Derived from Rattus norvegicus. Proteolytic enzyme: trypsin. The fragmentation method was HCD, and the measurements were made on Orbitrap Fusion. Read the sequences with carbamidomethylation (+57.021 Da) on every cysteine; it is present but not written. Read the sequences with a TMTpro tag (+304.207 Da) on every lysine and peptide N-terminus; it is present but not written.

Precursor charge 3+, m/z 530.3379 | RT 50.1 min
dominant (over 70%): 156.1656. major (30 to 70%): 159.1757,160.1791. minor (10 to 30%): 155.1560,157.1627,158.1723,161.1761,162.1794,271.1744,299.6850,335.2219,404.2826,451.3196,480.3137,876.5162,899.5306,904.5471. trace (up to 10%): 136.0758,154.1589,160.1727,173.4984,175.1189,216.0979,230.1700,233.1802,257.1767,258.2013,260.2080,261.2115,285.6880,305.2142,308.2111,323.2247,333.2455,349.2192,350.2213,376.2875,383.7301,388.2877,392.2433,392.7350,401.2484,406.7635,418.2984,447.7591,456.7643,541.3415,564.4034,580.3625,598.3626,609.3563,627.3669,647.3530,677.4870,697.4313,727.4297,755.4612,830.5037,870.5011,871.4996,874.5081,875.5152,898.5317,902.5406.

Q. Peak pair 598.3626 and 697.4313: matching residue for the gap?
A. Gap of 99.0687 observed, consistent with residue mass 99.0684 for valine (V).

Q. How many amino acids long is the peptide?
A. 9 amino acid residues.

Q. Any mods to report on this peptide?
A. No reportable modification.

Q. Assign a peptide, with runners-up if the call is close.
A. VHGVSQLIK
How sure: 99%

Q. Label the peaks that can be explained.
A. 271.1744 [b2^2]; 299.6850 [b3^2]; 305.2142 [tag ion]; 349.2192 [b4^2]; 376.2875 [a1]; 383.7301 [b5-H2O^2]; 392.7350 [b5^2]; 404.2826 [b1]; 447.7591 [b6-H2O^2]; 451.3196 [y1]; 456.7643 [b6^2]; 541.3415 [b2]; 564.4034 [y2]; 598.3626 [b3]; 677.4870 [y3]; 697.4313 [b4]

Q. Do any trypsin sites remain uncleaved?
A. No, none.